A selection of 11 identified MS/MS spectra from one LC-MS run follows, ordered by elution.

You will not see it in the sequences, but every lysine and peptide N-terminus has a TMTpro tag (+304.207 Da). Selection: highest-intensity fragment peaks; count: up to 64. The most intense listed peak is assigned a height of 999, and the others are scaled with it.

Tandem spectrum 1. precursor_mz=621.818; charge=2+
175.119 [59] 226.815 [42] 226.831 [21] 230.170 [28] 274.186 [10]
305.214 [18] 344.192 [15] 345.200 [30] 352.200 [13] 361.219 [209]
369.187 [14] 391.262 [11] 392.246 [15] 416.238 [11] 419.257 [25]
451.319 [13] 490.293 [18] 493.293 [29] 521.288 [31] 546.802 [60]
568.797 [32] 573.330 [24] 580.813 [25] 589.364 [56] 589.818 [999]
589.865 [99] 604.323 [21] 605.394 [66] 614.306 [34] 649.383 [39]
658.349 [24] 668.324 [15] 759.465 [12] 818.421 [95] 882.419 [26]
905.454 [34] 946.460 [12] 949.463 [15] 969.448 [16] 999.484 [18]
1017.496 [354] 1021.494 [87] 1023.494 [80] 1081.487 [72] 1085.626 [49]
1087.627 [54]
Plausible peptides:
* SEM(ox)VDSVR (prob. 90%)
Cleavages seen: 6 of 7 | From protein: Biosynthetic arginine decarboxylase (speA, Q6MQU4) | Protein positions: 617-624 | Organism: Bdellovibrio bacteriovorus
What each peak is: 175.119 y1 | 274.186 y2 | 361.219 y3 | 392.246 b1 | 521.288 b2 | 668.324 b3 | 882.419 b5 | 969.448 b6 | 344.192 y3-NH3 | 658.349 y6-CH4SO | 604.323 b3-CH4SO | 818.421 b5-CH4SO | 905.454 b6-CH4SO | 493.293 a2 | 589.818 p-CH4SO^2 | 305.214 tag ion

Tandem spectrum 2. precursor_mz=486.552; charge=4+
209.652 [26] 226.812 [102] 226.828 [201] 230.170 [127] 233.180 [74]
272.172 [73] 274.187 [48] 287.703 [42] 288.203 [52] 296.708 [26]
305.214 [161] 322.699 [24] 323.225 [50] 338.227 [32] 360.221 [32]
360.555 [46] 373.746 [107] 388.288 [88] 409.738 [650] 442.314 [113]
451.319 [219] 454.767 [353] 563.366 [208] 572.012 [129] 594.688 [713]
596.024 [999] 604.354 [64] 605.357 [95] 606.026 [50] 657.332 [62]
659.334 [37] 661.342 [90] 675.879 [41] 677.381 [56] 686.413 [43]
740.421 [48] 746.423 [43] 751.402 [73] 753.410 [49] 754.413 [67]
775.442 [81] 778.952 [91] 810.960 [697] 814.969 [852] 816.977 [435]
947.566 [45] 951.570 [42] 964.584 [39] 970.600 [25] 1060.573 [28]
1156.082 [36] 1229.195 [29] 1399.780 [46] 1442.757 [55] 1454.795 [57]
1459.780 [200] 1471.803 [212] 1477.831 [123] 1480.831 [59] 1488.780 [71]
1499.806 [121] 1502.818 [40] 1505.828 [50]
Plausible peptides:
* LREDQNKK (prob. 90%)
Cleavages seen: 4 of 7 | From protein: Probable ATP-binding protein YbiT (Bd3637, Q6MHB3) | Protein positions: 272-279 | Organism: Bdellovibrio bacteriovorus
What each peak is: 451.319 y1 | 442.314 y2^2 | 563.366 y4^2 | 287.703 b2^2 | 409.738 b4^2 | 1060.573 b6 | 686.413 b3-NH3 | 305.214 tag ion

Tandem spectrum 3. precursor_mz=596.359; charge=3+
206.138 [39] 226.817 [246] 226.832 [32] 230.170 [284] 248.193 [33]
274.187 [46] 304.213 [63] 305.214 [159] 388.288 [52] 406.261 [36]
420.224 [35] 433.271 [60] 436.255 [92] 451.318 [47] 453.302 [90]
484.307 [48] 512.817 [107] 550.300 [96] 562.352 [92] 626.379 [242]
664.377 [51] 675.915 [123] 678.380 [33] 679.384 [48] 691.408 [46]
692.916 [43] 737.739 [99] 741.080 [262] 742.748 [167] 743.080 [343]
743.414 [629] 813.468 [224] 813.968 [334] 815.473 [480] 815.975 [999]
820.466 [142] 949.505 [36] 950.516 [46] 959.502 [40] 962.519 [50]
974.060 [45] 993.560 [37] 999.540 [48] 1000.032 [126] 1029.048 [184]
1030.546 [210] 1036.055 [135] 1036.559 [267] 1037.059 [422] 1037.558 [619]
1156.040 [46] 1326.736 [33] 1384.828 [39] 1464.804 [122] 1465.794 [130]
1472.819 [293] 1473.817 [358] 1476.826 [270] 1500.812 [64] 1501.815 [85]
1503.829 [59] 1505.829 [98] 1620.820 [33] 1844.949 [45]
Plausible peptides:
* TKEGVQVYVR (prob. 90%)
Cleavages seen: 8 of 9 | From protein: Uncharacterized protein (Bd2429, Q6MKG4) | Protein positions: 633-642 | Organism: Bdellovibrio bacteriovorus
What each peak is: 274.187 y2 | 664.377 y5 | 820.466 y7 | 949.505 y8 | 691.408 y9^2 | 406.261 b1 | 484.307 b3^2 | 512.817 b4^2 | 562.352 b5^2 | 626.379 b6^2 | 675.915 b7^2 | 420.224 y3-NH3 | 305.214 tag ion

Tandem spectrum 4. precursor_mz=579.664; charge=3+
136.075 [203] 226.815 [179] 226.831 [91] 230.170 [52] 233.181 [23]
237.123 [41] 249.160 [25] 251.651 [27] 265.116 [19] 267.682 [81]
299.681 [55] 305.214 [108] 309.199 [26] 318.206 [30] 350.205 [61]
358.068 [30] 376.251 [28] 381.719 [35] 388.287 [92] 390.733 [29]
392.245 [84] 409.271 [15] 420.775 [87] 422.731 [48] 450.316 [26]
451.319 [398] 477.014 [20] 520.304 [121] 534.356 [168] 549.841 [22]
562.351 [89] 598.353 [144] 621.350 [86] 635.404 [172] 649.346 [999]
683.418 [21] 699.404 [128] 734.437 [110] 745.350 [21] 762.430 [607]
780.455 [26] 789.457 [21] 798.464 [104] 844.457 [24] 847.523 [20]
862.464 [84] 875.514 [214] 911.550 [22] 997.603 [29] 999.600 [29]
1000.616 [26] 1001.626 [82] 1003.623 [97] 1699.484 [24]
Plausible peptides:
* SQEIIYTM(ox)K (prob. 99%)
Cleavages seen: 8 of 8 | From protein: Energy-dependent translational throttle protein EttA (ettA, Q6MNC7) | Protein positions: 2-10 | Organism: Bdellovibrio bacteriovorus
What each peak is: 451.319 y1 | 598.353 y2 | 299.681 y2^2 | 699.404 y3 | 350.205 y3^2 | 862.464 y4 | 392.245 b1 | 520.304 b2 | 649.346 b3 | 762.430 b4 | 875.514 b5 | 534.356 y2-CH4SO | 267.682 y2-CH4SO^2 | 635.404 y3-CH4SO | 318.206 y3-CH4SO^2 | 798.464 y4-CH4SO | 844.457 y4-H2O | 422.731 y4-H2O^2 | 911.550 y5-CH4SO | 621.350 a3 | 734.437 a4 | 847.523 a5 | 237.123 YT-CO internal | 265.116 YT internal | 136.075 immonium Y | 305.214 tag ion

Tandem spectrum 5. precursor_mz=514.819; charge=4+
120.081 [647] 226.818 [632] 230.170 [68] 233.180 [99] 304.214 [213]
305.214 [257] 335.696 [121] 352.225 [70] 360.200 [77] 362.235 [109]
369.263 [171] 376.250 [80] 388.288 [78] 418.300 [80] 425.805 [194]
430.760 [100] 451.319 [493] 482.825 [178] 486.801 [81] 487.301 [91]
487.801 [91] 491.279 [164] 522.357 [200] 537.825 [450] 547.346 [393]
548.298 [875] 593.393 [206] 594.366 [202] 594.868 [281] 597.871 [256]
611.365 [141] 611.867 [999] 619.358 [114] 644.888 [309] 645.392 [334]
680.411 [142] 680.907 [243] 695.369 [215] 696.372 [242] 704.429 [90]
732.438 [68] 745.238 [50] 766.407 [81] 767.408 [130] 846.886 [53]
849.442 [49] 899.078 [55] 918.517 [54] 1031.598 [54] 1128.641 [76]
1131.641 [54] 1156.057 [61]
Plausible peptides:
* KINEEIQAAK (prob. 99%)
Cleavages seen: 8 of 9 | From protein: Methionine--tRNA ligase (metG, Q6MMA3) | Protein positions: 545-554 | Organism: Bdellovibrio bacteriovorus
What each peak is: 451.319 y1 | 522.357 y2 | 593.393 y3 | 369.263 b1^2 | 425.805 b2^2 | 482.825 b3^2 | 547.346 b4^2 | 611.867 b5^2 | 732.438 b7^2 | 704.429 y4-NH3 | 305.214 tag ion

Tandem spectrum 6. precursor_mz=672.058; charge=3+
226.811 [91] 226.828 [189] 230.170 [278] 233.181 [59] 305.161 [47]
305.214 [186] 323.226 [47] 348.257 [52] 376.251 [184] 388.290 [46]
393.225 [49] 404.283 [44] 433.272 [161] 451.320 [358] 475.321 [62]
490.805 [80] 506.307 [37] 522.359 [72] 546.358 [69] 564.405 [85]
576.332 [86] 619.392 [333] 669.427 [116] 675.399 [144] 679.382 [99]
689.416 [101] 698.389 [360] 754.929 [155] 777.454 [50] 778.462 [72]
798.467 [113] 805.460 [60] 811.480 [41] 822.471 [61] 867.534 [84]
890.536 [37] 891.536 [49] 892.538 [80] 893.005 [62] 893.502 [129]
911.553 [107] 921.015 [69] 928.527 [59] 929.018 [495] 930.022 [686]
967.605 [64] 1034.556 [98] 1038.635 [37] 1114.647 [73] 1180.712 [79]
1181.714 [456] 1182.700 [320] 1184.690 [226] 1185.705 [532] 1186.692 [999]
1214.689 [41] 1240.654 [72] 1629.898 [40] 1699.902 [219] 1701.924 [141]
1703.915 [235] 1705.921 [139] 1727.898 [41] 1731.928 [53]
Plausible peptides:
* NKETQADIIAFR (prob. 90%)
Cleavages seen: 6 of 11 | From protein: Uncharacterized protein (Bd0382, Q6MQS8) | Protein positions: 283-294 | Organism: Bdellovibrio bacteriovorus
What each peak is: 393.225 y3 | 506.307 y4 | 619.392 y5 | 805.460 y7 | 1034.556 y9 | 798.467 y11^2 | 490.805 b3^2 | 698.389 b7^2 | 754.929 b8^2 | 811.480 b9^2 | 305.161 y2-NH3 | 305.214 tag ion
Probably mixed in: AAVEAFK (2+, m/z 672.41): 451.320 y1 | 546.358 b3 | 669.427 y3 | 675.399 b4 | 893.502 b6

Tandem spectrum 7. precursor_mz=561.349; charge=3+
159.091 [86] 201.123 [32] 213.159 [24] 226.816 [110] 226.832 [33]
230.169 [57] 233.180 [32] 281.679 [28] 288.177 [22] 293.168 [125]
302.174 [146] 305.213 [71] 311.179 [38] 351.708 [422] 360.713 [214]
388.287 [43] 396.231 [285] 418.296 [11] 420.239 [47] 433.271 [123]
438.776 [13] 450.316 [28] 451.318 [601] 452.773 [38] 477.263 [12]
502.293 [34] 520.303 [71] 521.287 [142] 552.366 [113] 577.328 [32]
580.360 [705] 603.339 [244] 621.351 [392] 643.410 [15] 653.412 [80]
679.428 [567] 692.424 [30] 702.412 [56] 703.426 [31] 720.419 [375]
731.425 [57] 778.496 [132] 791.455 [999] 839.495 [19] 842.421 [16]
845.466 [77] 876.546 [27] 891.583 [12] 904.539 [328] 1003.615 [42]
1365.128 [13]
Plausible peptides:
* QSTVALVVEK (prob. 99%)
Cleavages seen: 9 of 9 | From protein: ATP synthase subunit alpha (atpA, Q6MGM5) | Protein positions: 204-213 | Organism: Bdellovibrio bacteriovorus
What each peak is: 451.318 y1 | 580.360 y2 | 679.428 y3 | 778.496 y4 | 891.583 y5 | 433.271 b1 | 520.303 b2 | 621.351 b3 | 720.419 b4 | 791.455 b5 | 904.539 b6 | 1003.615 b7 | 281.679 y2-H2O^2 | 502.293 b2-H2O | 603.339 b3-H2O | 702.412 b4-H2O | 692.424 a4 | 876.546 a6 | 201.123 TV internal | 213.159 LV internal | 305.213 tag ion

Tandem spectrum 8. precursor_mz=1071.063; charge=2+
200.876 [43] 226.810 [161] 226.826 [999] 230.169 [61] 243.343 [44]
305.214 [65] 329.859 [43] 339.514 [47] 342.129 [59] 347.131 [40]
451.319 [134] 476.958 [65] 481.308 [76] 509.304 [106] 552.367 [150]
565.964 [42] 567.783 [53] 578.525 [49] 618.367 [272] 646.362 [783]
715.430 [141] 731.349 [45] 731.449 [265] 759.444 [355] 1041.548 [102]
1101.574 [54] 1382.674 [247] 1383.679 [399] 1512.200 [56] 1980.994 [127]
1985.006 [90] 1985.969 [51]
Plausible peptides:
* GFHIPEDYYYTK (prob. 99%)
Cleavages seen: 7 of 11 | From protein: Glycine cleavage system H protein (gcvH, A0A1Z3NBC6) | Protein positions: 2-13 | Organism: Bdellovibrio bacteriovorus
What each peak is: 451.319 y1 | 552.367 y2 | 715.430 y3 | 1041.548 y5 | 1382.674 y8 | 509.304 b2 | 646.362 b3 | 759.444 b4 | 481.308 a2 | 618.367 a3 | 731.449 a4 | 342.129 PED internal | 305.214 tag ion | 1383.679 y8 iso1

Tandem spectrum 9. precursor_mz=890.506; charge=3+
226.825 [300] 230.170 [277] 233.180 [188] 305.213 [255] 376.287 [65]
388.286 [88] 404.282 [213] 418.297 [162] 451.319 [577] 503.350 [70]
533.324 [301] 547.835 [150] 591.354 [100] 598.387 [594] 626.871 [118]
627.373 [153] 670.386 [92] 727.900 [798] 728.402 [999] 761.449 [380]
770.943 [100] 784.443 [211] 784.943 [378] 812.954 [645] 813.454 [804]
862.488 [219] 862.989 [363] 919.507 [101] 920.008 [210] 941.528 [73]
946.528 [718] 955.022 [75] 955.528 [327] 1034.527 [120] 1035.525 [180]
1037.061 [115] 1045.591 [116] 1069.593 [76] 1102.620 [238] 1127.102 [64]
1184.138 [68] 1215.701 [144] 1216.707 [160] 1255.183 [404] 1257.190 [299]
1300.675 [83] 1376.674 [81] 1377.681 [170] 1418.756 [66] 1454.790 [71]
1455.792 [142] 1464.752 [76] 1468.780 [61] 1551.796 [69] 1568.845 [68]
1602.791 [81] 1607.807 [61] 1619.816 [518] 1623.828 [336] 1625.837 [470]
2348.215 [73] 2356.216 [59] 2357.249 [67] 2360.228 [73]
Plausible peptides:
* LDKESASDLGVGGAYFK (prob. 99%)
Cleavages seen: 14 of 16 | From protein: Uncharacterized protein (Bd2726, Q6MJP4) | Protein positions: 232-248 | Organism: Bdellovibrio bacteriovorus
What each peak is: 451.319 y1 | 598.387 y2 | 761.449 y3 | 946.528 y6 | 1045.591 y7 | 1102.620 y8 | 1215.701 y9 | 418.297 b1 | 533.324 b2 | 547.835 b4^2 | 591.354 b5^2 | 626.871 b6^2 | 670.386 b7^2 | 1454.790 b8 | 727.900 b8^2 | 784.443 b9^2 | 812.954 b10^2 | 862.488 b11^2 | 919.507 b13^2 | 955.022 b14^2 | 305.213 tag ion | 627.373 b6^2 iso1 | 728.402 b8^2 iso1 | 784.943 b9^2 iso1 | 813.454 b10^2 iso1 | 862.989 b11^2 iso1 | 920.008 b13^2 iso1 | 1216.707 y9 iso1

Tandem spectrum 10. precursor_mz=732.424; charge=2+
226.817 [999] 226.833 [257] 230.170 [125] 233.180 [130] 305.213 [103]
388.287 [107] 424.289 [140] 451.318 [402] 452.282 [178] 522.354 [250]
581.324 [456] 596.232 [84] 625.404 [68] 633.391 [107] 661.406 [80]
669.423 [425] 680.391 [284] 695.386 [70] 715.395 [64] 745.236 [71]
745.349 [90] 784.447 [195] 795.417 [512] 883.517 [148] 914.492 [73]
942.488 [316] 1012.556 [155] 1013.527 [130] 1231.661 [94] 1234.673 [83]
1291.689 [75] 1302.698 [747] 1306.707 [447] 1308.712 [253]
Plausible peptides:
* FEVDFAK (prob. 99%)
Cleavages seen: 6 of 6 | From protein: GDP-perosamine synthase (Bd1679, Q6MMF4) | Protein positions: 53-59 | Organism: Bdellovibrio bacteriovorus
What each peak is: 451.318 y1 | 522.354 y2 | 669.423 y3 | 784.447 y4 | 883.517 y5 | 1012.556 y6 | 452.282 b1 | 581.324 b2 | 680.391 b3 | 795.417 b4 | 942.488 b5 | 1013.527 b6 | 424.289 a1 | 914.492 a5 | 305.213 tag ion

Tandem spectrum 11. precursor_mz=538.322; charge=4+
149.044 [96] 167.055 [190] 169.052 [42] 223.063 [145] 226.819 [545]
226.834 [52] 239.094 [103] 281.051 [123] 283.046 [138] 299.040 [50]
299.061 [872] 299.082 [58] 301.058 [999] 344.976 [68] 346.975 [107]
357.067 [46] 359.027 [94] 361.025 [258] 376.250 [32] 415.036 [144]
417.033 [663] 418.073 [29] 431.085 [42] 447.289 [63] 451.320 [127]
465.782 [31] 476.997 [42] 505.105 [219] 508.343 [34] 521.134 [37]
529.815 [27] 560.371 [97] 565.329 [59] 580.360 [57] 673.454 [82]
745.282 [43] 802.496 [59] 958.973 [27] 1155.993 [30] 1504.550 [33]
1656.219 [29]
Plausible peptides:
* AALLEQQAVLSAAEK (prob. 90%)
Cleavages seen: 7 of 14 | From protein: Putative serine/threonine protein phosphatase (Bd2641, Q6MJX5) | Protein positions: 187-201 | Organism: Bdellovibrio bacteriovorus
What each peak is: 451.320 y1 | 580.360 y2 | 376.250 b1 | 447.289 b2 | 560.371 b3 | 673.454 b4 | 802.496 b5

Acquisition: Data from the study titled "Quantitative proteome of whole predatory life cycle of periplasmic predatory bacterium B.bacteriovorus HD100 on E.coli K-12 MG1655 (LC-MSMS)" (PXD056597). Derived from Bdellovibrio bacteriovorus HD100. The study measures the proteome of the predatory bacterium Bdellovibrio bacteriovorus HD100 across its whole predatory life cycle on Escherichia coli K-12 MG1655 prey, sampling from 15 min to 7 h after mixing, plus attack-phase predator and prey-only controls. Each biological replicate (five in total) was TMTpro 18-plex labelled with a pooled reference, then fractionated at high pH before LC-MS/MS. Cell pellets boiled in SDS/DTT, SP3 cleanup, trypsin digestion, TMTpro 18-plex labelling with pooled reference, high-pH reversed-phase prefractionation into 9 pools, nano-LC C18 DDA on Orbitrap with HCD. Conditions of this sample: strain: HD100 and K-12 MG1655; material: cell pellet; genotype: wild type; medium: Ca/HEPES buffer. The enzyme used for digestion was trypsin. Analysis was carried out on Orbitrap Fusion Lumos.